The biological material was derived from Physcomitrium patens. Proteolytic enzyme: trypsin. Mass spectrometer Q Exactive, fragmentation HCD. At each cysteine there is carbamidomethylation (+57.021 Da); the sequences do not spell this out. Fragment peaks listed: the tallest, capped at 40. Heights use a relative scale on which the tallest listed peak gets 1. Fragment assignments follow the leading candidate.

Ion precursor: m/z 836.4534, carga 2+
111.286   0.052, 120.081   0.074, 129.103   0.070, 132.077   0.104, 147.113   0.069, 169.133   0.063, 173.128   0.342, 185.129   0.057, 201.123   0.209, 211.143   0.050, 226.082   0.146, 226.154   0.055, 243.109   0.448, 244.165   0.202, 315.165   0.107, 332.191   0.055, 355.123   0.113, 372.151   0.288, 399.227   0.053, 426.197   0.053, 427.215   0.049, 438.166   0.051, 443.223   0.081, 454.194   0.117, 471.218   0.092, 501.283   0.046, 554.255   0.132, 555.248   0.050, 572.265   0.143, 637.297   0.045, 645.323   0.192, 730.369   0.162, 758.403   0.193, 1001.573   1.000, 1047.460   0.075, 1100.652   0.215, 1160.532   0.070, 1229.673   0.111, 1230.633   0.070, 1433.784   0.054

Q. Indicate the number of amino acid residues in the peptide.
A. Residues: 15.

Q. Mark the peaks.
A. 147.113 (y(1) +K) | 244.165 (y(2) +P) | 1001.573 (y(9)) | 501.283 (y(9)^2+) | 1229.673 (y(11) +EV) | 201.123 (b(2) +TV) | 315.165 (b(3) +N) | 443.223 (b(4) +Q) | 572.265 (b(5) +E) | 129.103 (y(1)-18) | 226.154 (y(2)-18) | 426.197 (b(4)-17) | 554.255 (b(5)-18) | 173.128 (a(2)) | 185.129 (internal AL) | 211.143 (internal LP) | 243.109 (internal NQ) | 372.151 (internal NQE) | 427.215 (internal PVTE) | 471.218 (internal VNQE) | 645.323 (internal PVTEFA) | 120.081 (immonium F)

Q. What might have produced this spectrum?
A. TVNQEVPVTEFALPK (confidence 0.99)

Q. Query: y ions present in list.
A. y1, y2, y9 and y11.